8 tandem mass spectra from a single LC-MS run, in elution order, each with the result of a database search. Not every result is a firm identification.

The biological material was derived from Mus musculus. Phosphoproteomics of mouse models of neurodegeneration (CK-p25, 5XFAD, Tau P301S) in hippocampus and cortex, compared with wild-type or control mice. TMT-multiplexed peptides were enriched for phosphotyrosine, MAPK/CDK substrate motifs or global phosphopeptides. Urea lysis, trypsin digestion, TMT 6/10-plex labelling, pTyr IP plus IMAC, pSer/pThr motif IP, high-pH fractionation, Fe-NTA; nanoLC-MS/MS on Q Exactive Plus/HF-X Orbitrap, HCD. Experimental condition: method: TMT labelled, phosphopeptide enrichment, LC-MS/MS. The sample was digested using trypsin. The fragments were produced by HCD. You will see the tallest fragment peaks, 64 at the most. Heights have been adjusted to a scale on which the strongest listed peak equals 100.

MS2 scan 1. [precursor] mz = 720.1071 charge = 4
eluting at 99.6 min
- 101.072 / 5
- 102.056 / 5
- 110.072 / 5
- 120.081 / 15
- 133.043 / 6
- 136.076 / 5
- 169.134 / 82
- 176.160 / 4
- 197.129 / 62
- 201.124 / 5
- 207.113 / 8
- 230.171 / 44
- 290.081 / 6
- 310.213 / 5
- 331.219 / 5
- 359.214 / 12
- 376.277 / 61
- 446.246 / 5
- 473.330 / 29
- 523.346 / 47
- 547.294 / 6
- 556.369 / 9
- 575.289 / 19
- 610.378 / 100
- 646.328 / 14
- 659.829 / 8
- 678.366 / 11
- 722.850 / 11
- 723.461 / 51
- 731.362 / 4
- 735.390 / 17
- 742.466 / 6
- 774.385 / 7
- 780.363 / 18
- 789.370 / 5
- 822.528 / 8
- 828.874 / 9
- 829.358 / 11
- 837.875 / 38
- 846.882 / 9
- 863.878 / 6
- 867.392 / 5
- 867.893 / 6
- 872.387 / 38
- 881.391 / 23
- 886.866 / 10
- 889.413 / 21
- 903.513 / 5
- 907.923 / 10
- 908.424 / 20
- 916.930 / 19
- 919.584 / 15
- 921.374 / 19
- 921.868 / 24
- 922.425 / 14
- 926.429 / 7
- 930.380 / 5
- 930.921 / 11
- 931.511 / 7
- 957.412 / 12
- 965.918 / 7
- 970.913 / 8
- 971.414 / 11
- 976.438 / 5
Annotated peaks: y1 +K(+229.16) at 376.277; y2 +F at 523.346; y3 +S at 610.378; y4 +I at 723.461; y5 +V at 822.528; y6 +P at 919.584; b1 +(+229.16)-E at 359.214; b2 +S at 446.246; b3 +E at 575.289; b4 +A at 646.328; b5 +Q at 774.385; b6 +D at 889.413; b7 +S at 976.438; b10 2+ +VSR at 659.829; b13 2+ +GS(+79.97)D at 829.358; b14 2+ +D at 886.866; b15 2+ +S at 930.380; b6-NH3 at 872.387; b12-H3PO4 2+ at 722.850; b13-H3PO4 2+ at 780.363; b14-H3PO4 2+ at 837.875; b15-H3PO4 2+ at 881.391; b15-H2O 2+ at 921.374; b15-NH3 2+ at 921.868; b16-H3PO4 2+ at 930.921; b16-H2O 2+ at 970.913; a1 at 331.219; a3 at 547.294; internal VP-CO at 169.134; internal VP at 197.129; internal IS at 201.124; internal PVI at 310.213; immonium Q at 101.072; immonium E at 102.056; immonium F at 120.081; cleaved tag at 230.171; b16-H2O 2+ M+1 at 971.414
Peptide call: (+229.16)-ESEAQDSVSRGS(+79.97)DDSVPVISFK(+229.16), 0.65 / (+229.16)-ESEAQDSVS(+79.97)RGSDDSVPVISFK(+229.16), 0.25 / (+229.16)-ESEAQDS(+79.97)VSRGSDDSVPVISFK(+229.16), 0.05
Too few site-determining ions to place the modification firmly.

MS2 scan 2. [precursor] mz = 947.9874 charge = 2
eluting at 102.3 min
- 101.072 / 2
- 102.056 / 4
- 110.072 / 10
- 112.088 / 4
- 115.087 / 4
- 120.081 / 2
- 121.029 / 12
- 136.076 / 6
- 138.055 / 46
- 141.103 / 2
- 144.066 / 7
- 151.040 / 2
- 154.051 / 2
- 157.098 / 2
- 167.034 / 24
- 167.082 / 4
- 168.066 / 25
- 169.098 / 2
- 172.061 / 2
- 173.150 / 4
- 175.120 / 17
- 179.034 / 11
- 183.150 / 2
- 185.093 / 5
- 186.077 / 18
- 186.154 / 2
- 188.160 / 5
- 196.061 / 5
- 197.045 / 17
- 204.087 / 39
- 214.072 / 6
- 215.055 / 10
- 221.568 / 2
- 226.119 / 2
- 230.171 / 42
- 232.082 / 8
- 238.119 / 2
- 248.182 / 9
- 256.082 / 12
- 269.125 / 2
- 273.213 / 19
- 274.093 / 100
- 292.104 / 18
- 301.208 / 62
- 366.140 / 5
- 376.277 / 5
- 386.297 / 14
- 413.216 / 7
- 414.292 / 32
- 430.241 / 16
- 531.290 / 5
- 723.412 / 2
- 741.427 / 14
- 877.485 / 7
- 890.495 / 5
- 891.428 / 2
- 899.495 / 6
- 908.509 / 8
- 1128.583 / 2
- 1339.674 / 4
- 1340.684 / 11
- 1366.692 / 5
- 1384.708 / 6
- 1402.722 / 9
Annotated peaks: y1 +R at 175.120; y4 +PSA at 430.241; y5 +T at 531.290; y7 +PL at 741.427; b1 +(+229.16)-A at 301.208; b2 +I at 414.292; y4-NH3 at 413.216; y7-H2O at 723.412; a1 at 273.213; a2 at 386.297; internal PNG at 269.125; immonium R-NH3 at 112.088; immonium F at 120.081; cleaved tag at 230.171
Peptide call: (+229.16)-AIPNGFGTS(+79.97)PLTPSAR, 0.75 / (+229.16)-AIPNGFGT(+79.97)SPLTPSAR, 0.15
Too few site-determining ions to place the modification firmly.

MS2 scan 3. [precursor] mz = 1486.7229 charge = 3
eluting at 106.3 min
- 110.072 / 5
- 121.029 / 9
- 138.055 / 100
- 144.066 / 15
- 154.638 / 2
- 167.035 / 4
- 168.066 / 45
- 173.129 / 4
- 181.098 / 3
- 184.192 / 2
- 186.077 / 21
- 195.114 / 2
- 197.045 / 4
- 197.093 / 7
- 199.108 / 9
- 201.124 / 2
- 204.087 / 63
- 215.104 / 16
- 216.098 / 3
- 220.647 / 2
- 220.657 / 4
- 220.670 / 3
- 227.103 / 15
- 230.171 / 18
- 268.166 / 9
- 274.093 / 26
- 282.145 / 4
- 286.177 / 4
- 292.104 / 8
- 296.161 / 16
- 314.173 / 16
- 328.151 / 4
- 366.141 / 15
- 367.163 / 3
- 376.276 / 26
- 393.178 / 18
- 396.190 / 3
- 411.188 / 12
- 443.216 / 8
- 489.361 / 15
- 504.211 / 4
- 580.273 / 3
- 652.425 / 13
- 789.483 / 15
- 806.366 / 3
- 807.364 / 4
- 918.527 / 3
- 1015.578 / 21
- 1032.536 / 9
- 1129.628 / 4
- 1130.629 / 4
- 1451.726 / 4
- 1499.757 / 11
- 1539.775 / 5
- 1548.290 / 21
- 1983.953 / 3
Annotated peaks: y1 +K(+229.16) at 376.276; y2 +I at 489.361; y3 +Y at 652.425; y4 +H at 789.483; y5 +E at 918.527; y6 +P at 1015.578; y7 +N at 1129.628; b2 +(+42.01)-AT at 215.104; b3 +V at 314.173; b4 +E at 443.216; b2-H2O at 197.093; b3-H2O at 296.161; a3 at 286.177; internal PET at 328.151; immonium H at 110.072; cleaved tag at 230.171; y7 M+1 at 1130.629
Peptide call: (+42.01)-ATVEPETT(+79.97)PTTNPPPAEEEK(+229.16)TESNQEVANPEHYIK(+229.16), 0.30 / (+42.01)-ATVEPETTPTTNPPPAEEEK(+229.16)TES(+79.97)NQEVANPEHYIK(+229.16), 0.20 / (+42.01)-ATVEPETTPTT(+79.97)NPPPAEEEK(+229.16)TESNQEVANPEHYIK(+229.16), 0.15 / (+42.01)-ATVEPETTPTTNPPPAEEEK(+229.16)T(+79.97)ESNQEVANPEHYIK(+229.16), 0.10
Too few site-determining ions to place the modification firmly.

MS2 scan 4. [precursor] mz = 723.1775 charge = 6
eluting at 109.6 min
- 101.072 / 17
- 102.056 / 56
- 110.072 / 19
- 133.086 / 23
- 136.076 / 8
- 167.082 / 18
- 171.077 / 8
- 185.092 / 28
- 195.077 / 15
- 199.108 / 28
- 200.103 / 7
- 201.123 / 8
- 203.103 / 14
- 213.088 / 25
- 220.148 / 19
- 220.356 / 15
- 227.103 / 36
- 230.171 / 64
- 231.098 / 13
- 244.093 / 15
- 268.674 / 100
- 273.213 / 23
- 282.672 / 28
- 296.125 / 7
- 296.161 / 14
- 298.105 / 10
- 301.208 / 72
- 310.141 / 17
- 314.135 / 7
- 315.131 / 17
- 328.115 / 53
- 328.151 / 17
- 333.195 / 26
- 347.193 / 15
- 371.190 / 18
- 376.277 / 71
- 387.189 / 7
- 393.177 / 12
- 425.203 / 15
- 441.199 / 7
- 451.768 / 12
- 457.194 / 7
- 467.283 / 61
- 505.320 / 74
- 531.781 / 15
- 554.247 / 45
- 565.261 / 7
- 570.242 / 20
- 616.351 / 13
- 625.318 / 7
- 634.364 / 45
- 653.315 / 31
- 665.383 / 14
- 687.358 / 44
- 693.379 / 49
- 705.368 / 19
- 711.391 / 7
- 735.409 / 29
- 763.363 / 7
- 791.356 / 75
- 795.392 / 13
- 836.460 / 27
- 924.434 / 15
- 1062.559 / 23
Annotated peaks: y1 +K(+229.16) at 376.277; y2 +E at 505.320; y3 +E at 634.364; y4 +T at 735.409; y5 +T at 836.460; y7 +PE at 1062.559; y7 2+ at 531.781; b1 +(+229.16)-A at 301.208; b3 +PS(+79.97) at 565.261; b5 +PE at 791.356; y3-H2O at 616.351; b3-H3PO4 at 467.283; b5-H3PO4 at 693.379; a1 at 273.213; a5 at 763.363; internal TPD-H2O at 296.125; internal PPT at 296.161; internal PTE-H2O at 310.141; internal TPD at 314.135; internal AQD at 315.131; internal PDD at 328.115; internal PTE at 328.151; internal DALS at 387.189; internal EPPT at 425.203; internal PDDL at 441.199; internal PTEE at 457.194; internal PPTEE at 554.247; internal PDDLE at 570.242; internal PPTEEV at 653.315; immonium Q at 101.072; immonium E at 102.056; cleaved tag at 230.171
Peptide call: (+229.16)-APS(+79.97)PEPPTEEVAAETNSTPDDLEAQDALSPETTEEK(+229.16), 0.90
Modifications: a TMT 6/10/11-plex tag on the N-terminus, phosphorylation on S3 and a TMT 6/10/11-plex tag on K36 | Share of listed intensity explained: 61%

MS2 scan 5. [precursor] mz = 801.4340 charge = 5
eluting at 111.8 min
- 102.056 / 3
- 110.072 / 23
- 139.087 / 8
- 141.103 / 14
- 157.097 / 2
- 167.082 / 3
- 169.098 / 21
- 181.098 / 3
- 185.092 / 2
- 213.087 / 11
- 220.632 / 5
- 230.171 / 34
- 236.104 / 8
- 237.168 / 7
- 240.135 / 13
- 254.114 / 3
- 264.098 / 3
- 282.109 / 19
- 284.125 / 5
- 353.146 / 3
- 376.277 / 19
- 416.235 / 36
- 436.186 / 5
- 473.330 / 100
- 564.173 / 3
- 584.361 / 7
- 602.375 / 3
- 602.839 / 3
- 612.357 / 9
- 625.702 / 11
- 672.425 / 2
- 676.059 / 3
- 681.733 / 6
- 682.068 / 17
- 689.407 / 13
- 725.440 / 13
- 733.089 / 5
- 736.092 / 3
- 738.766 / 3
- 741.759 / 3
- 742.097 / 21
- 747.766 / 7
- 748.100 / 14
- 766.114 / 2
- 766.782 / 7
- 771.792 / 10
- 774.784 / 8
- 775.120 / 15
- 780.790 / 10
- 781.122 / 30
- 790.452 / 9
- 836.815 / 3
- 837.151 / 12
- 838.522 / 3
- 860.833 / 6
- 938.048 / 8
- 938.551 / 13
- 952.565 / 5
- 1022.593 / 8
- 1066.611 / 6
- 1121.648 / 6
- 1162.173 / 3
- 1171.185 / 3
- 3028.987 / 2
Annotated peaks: y1 +K(+229.16) at 376.277; y2 +P at 473.330; y2 2+ at 237.168; y3 +E at 602.375; y4 +S at 689.407; y5 +T at 790.452; b2 +(+229.16)-AD at 416.235; b4 +PV at 612.357; b5 +L at 725.440; b6 +L at 838.522; b7 +N at 952.565; b8 +N at 1066.611; b13 2+ at 938.048; b13 3+ at 625.702; b15 3+ +PA at 681.733; b17 3+ +PT at 747.766; b18 3+ +V at 780.790; b20 3+ +PA at 836.815; y3-H2O at 584.361; b18-NH3 2+ at 1162.173; internal PA-CO at 141.103; internal PS-CO at 157.097; internal PS-H2O at 167.082; internal PA at 169.098; internal PS at 185.092; internal DP at 213.087; internal PAA at 240.135; internal PDA at 284.125; internal PSS(+79.97)PD at 564.173; internal SNLK(+229.16) at 672.425; immonium E at 102.056; immonium H at 110.072; cleaved tag at 230.171; b17 3+ M+1 at 748.100; b13 2+ M+1 at 938.551
Peptide call: (+229.16)-ADPVLLNNHSNLK(+229.16)PAPTVPAAPSS(+79.97)PDATSEPK(+229.16), 0.70 / (+229.16)-ADPVLLNNHSNLK(+229.16)PAPTVPAAPS(+79.97)SPDATSEPK(+229.16), 0.20 / (+229.16)-ADPVLLNNHSNLK(+229.16)PAPT(+79.97)VPAAPSSPDATSEPK(+229.16), 0.10
Too few site-determining ions to place the modification firmly.

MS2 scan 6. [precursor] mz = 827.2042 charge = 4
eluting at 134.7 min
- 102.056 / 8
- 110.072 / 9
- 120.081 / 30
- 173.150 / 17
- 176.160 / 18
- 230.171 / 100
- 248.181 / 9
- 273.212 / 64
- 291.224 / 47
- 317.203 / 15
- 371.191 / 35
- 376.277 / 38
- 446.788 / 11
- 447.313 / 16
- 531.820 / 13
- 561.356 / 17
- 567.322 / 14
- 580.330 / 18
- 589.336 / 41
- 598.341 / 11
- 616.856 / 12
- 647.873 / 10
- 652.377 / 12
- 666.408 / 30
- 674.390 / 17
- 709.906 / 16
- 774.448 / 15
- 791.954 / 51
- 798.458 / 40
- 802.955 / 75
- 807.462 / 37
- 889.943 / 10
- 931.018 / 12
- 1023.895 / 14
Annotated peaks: y1 +K(+229.16) at 376.277; y2 +A at 447.313; y3 +N at 561.356; y8 2+ at 666.408; y10 2+ +TD at 774.448; y13 2+ +AIE at 931.018; b4 2+ at 446.788; b6-H3PO4 2+ at 531.820; b7-H3PO4 2+ at 589.336; b9-H3PO4 2+ at 674.390; b10-H3PO4 2+ at 709.906; immonium E at 102.056; immonium F at 120.081; cleaved tag at 230.171
Peptide call: (+229.16)-GK(+229.16)FTTS(+79.97)DVAAIETDK(+229.16)EGVQNAK(+229.16), 0.55 / (+229.16)-GK(+229.16)FTT(+79.97)SDVAAIETDK(+229.16)EGVQNAK(+229.16), 0.30 / (+229.16)-GK(+229.16)FT(+79.97)TSDVAAIETDK(+229.16)EGVQNAK(+229.16), 0.05
Too few site-determining ions to place the modification firmly.

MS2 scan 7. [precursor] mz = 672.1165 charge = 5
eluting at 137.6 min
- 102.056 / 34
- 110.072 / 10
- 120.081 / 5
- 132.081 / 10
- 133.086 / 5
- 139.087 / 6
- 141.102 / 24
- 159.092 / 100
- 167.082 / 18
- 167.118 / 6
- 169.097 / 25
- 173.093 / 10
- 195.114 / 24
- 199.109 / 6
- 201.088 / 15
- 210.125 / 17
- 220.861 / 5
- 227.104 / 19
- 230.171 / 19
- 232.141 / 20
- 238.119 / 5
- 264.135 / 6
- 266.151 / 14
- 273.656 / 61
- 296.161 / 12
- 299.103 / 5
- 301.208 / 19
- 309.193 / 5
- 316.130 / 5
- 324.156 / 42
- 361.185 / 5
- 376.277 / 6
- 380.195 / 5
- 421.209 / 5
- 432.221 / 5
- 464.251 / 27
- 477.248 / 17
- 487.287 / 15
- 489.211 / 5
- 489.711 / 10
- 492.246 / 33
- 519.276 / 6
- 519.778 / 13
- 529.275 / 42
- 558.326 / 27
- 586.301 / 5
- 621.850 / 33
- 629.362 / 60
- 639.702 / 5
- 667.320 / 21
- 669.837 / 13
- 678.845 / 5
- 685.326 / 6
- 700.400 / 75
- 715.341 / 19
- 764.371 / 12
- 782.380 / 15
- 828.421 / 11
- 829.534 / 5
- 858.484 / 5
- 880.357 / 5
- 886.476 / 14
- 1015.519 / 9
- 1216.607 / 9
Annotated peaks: y2 +GR at 232.141; y3 +E at 361.185; y4 +A at 432.221; y5 +P at 529.275; y8 +PSS(+79.97) at 880.357; y9 2+ +P at 489.211; b1 +(+229.16)-A at 301.208; b2 +W at 487.287; b3 +A at 558.326; b4 +A at 629.362; b5 +A at 700.400; b6 +W at 886.476; b7 +E at 1015.519; y7-H3PO4 at 685.326; y8-H3PO4 at 782.380; a6 at 858.484; internal PAP at 266.151; internal PPE at 324.156; internal PPEP at 421.209; internal PPEPA at 492.246; immonium E at 102.056; immonium W at 159.092; cleaved tag at 230.171
Peptide call: (+229.16)-AWAAAWEAEVPPEPAPPAAAS(+79.97)PPSS(+79.97)PAEGR, 0.65 / (+229.16)-AWAAAWEAEVPPEPAPPAAAS(+79.97)PPS(+79.97)SPAEGR, 0.25
Too few site-determining ions to place the modification firmly.

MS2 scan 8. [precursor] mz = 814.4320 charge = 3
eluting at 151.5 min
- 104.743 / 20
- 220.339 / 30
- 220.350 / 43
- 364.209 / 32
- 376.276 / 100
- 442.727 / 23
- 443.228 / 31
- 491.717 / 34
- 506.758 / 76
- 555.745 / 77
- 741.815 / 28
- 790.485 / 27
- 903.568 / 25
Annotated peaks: y1 +K(+229.16) at 376.276; y5 at 790.485; y6 +I at 903.568; b6 2+ at 491.717; b7 2+ +Q at 555.745; b6-H3PO4 2+ at 442.727; b7-H3PO4 2+ at 506.758
Peptide call: (+229.16)-TAHS(+79.97)FEQVLTDITEAIK(+229.16), 0.70 / (+229.16)-T(+79.97)AHSFEQVLTDITEAIK(+229.16), 0.20
Too few site-determining ions to place the modification firmly.